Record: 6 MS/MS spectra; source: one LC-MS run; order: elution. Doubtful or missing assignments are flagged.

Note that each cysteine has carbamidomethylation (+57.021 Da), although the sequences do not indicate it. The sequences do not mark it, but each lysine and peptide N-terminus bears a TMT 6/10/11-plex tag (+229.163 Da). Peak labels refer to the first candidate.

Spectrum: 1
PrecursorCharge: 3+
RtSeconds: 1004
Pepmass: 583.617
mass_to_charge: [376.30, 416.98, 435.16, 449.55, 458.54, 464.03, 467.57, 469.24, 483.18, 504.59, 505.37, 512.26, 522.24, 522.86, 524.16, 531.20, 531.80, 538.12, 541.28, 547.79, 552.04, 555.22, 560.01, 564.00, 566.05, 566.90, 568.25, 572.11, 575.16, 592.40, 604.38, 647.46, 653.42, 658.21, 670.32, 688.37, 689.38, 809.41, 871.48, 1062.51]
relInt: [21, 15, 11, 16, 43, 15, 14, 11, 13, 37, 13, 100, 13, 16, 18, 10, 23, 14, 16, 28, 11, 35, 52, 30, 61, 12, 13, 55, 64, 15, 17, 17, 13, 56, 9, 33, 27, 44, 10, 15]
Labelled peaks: 435.16 y4, 688.37 y7 +PGV, 531.20 b7(2+), 658.21 b10(2+) +PGV, 522.24 b7-18(2+)
Interpretation: QPM(+15.99)ETTQPGVSQSN
How sure: weak, 60%
Close rivals: something unlisted [weak, 40%]

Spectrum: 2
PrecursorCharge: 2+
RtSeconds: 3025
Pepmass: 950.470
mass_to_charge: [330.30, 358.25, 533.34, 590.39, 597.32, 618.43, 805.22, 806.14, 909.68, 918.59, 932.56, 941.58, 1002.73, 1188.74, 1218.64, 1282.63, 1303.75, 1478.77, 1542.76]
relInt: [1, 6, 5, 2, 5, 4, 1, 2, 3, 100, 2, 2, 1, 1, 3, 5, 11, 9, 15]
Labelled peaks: 597.32 y5, 1282.63 y12, 1542.76 y14 +PY, 358.25 b1 +Q, 618.43 b3 +PY, 1002.73 b7, 1188.74 b9 +SV, 1303.75 b10 +D, 330.30 a1, 590.39 a3, 941.58 p-18(2+)
Interpretation: QPYPSSLSVDTSM(+15.99)SR
How sure: strong, 90%
PTMs: oxidation on M13; Explained intensity: 30%; Bonds covered: 5 of 14

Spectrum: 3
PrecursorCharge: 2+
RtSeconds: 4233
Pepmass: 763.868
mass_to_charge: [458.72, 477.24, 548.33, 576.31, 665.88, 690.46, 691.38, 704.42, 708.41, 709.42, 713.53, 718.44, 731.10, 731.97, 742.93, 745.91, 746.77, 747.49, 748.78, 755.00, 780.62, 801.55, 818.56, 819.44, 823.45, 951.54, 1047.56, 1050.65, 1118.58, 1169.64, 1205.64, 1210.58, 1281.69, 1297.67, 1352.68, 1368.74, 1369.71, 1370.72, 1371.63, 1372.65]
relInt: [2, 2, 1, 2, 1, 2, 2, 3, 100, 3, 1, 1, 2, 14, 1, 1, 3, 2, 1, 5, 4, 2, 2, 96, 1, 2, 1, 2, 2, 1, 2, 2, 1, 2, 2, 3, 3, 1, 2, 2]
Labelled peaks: 708.41 y6, 704.42 b4, 819.44 b5 +D, 1047.56 b7 +PM, 1118.58 b8 +A, 1205.64 b9 +S, 1352.68 b10 +F, 690.46 y6-18, 755.00 p-18(2+), 709.42 y6 iso1
Interpretation: SCVQDPMASFR
How sure: very strong, 99%
PTMs: only the fixed ones; Explained intensity: 77%; Bonds covered: 6 of 10

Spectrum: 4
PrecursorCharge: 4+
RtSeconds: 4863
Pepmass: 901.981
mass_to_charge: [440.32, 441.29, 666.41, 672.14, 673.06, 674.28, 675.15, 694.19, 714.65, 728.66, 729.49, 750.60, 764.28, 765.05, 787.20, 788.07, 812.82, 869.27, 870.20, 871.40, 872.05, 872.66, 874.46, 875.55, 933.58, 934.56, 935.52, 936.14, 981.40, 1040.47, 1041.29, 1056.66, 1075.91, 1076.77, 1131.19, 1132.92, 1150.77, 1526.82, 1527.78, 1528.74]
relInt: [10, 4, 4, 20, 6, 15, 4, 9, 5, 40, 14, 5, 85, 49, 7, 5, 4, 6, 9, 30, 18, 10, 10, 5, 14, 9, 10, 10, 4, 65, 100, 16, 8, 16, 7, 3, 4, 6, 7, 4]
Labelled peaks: 440.32 y4, 666.41 y6 +PE, 674.28 y10(2+), 787.20 y12(2+) +PE, 871.40 y14(2+) +PA, 1040.47 y18(2+), 694.19 y18(3+), 1075.91 y19(2+) +A, 672.14 b10(2+), 728.66 b11(2+) +L, 1526.82 b12 +A, 764.28 b12(2+), 869.27 b14(2+) +PL, 981.40 b17(2+) +GAP, 874.46 y8-18, 1056.66 b19-18(2+), 441.29 y4 iso1, 875.55 y8-18 iso1
Interpretation: REEAEESGPQLAPLGAPAPEPKPEPEPPAR
How sure: strong, 90%
PTMs: only the fixed ones; Explained intensity: 52%; Bonds covered: 10 of 29

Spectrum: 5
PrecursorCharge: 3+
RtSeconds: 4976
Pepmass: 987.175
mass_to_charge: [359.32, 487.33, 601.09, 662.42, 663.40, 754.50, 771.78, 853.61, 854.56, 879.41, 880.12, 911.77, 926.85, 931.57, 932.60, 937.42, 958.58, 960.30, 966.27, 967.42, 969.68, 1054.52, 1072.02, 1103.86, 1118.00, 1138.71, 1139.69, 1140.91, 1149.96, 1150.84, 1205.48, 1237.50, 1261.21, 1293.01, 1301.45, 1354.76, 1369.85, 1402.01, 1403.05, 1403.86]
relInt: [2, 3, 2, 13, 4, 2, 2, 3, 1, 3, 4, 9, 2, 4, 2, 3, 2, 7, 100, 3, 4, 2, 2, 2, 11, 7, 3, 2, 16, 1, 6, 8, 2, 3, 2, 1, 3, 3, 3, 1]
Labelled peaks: 662.42 y4, 931.57 y7 +PGD, 911.77 y14(2+), 1103.86 y18(2+), 1237.50 y21(2+) +PAV, 754.50 b5, 853.61 b6 +V, 1138.71 b9 +GLD, 1354.76 b11 +SE, 1149.96 b19(2+), 663.40 y4 iso1, 854.56 b6 iso1, 932.60 y7 iso1, 1139.69 b9 iso1
Interpretation: EQPAVVGLDSEEM(+15.99)ERLPGDASQK
How sure: very strong, 99%
PTMs: oxidation on M13; Explained intensity: 30%; Bonds covered: 7 of 22

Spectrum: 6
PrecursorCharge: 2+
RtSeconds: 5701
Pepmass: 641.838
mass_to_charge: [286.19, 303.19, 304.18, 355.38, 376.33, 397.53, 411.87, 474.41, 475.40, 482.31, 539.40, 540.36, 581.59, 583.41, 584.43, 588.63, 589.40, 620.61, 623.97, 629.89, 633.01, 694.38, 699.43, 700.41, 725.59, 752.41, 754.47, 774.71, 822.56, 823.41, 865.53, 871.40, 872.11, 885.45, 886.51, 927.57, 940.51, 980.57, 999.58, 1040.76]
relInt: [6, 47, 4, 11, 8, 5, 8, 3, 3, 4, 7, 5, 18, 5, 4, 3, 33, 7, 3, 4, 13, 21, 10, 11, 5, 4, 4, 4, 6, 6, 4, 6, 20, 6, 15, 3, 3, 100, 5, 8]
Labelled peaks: 303.19 y2 +QR, 694.38 y5 +YID, 940.51 y7 +MD, 474.41 b2 +LM, 589.40 b3 +D, 752.41 b4 +Y, 865.53 b5 +I, 980.57 b6 +D, 286.19 y2-17, 633.01 p-18(2+)
Interpretation: LMDYIDQR
How sure: very strong, 98%
PTMs: only the fixed ones; Explained intensity: 53%; Bonds covered: 6 of 7

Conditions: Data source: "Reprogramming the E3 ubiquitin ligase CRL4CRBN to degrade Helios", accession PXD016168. organism=Homo sapiens. The sample: run type: fraction series; strain: Jurkat; material: cells; health: T-cell acute lymphoblastic leukemia cell line; time: 4 hours; tmt channels: vehicle (DMSO) x3, ALV1 1 µM, ALV2 1 µM; fraction: 10. enzyme=trypsin. MS/MS on Orbitrap Fusion Lumos, fragmentation by CID. Fragment m/z values are accurate only to about 0.5.